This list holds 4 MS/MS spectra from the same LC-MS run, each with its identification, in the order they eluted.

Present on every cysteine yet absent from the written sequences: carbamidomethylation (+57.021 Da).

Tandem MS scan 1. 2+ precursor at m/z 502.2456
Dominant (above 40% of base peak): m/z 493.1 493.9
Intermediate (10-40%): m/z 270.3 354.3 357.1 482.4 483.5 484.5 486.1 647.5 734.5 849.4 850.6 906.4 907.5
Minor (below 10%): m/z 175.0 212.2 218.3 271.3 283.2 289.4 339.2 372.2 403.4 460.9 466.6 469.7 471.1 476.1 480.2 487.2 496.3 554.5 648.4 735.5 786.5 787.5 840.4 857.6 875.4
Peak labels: 218.3 y(2); 289.4 y(3); 403.4 y(4); 647.5 y(6); 734.5 y(7); 849.4 y(8); 906.4 y(9); 270.3 b(3); 357.1 b(4); 786.5 b(8); 857.6 b(9); 482.4 y(5)-18; 483.5 y(5)-17; 339.2 b(4)-18; 486.1 b(5)-18; 840.4 b(9)-17; 493.1 p-18^2+; 487.2 b(5)-18 isotope; 648.4 y(6) isotope; 735.5 y(7) isotope; 907.5 y(9) isotope
Ranking:
1) PGDSFPNAAK, probability 99%
Modified residues: none | Chemical formula: C44H66N12O15 | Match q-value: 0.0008

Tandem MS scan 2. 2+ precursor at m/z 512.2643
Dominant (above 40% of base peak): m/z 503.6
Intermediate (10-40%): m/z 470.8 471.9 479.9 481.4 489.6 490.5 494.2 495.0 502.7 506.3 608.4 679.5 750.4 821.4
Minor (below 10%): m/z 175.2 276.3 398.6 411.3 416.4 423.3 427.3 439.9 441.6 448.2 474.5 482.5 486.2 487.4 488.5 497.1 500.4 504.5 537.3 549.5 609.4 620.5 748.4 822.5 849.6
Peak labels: 276.3 y(2); 423.3 y(3); 537.3 y(4); 608.4 y(5); 679.5 y(6); 750.4 y(7); 821.4 y(8); 411.3 y(8)^2+; 416.4 b(5); 487.4 b(6); 748.4 b(8); 849.6 b(9); 503.6 p-18^2+; 609.4 y(5) isotope; 822.5 y(8) isotope
Ranking:
1) TTAAAANFTR, probability 99%
Modified residues: none | Chemical formula: C43H70N14O15 | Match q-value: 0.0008 | Peptide ends: one end was not made by the enzyme

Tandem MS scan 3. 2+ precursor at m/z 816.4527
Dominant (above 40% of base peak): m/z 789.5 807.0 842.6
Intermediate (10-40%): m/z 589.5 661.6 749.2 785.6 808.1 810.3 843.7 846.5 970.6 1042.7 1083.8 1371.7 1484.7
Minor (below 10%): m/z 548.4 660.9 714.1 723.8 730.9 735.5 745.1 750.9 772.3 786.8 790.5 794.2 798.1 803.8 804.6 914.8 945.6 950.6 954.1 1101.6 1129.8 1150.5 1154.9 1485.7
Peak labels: 589.5 y(5); 785.6 y(7); 842.6 y(8); 970.6 y(9); 1083.8 y(10); 1154.9 y(11); 723.8 y(13)^2+; 548.4 b(5); 661.6 b(6); 789.5 b(7); 846.5 b(8); 1042.7 b(10); 1129.8 b(11); 1371.7 b(13); 1484.7 b(14); 772.3 b(7)-17; 1101.6 a(11); 807.0 p-18^2+; 786.8 y(7) isotope; 790.5 b(7) isotope; 843.7 y(8) isotope; 1485.7 b(14) isotope
Ranking:
1) LAYEALQGPVSELLK via the M+1 peak, probability 90%
Modified residues: none | Chemical formula: C75H123N17O23 | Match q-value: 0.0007

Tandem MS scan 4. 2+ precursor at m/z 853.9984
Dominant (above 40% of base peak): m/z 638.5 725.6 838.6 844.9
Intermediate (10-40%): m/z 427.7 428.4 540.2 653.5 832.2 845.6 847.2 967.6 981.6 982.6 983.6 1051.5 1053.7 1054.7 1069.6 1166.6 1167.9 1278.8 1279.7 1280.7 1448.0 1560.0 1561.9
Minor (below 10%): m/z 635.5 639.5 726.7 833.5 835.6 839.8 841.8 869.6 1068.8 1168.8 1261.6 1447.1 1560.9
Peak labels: 428.4 y(4); 638.5 y(6); 725.6 y(7); 838.6 y(8); 967.6 y(9); 1054.7 y(10); 1167.9 y(11); 540.2 b(5); 653.5 b(6); 869.6 b(8); 982.6 b(9); 1069.6 b(10); 1166.6 b(11); 1279.7 b(12); 1448.0 b(14); 635.5 b(6)-18; 1261.6 b(12)-18; 844.9 p-18^2+; 639.5 y(6) isotope; 726.7 y(7) isotope; 983.6 b(9) isotope; 1168.8 y(11) isotope
Ranking:
1) LPTDILSQ[Deamidated]ISPLPALK, probability 99%
Modified residues: deamidation on Q8 | Chemical formula: C79H135N17O24 | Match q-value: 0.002

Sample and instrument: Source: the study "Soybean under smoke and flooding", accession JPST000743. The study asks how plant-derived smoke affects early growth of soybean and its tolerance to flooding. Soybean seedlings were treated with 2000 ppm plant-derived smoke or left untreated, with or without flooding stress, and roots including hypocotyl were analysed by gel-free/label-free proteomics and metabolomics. The sample: organism: Glycine max. The peptides come from proteins digested with trypsin. Instrument = LTQ Orbitrap. Fragment m/z values are accurate only to about 0.5.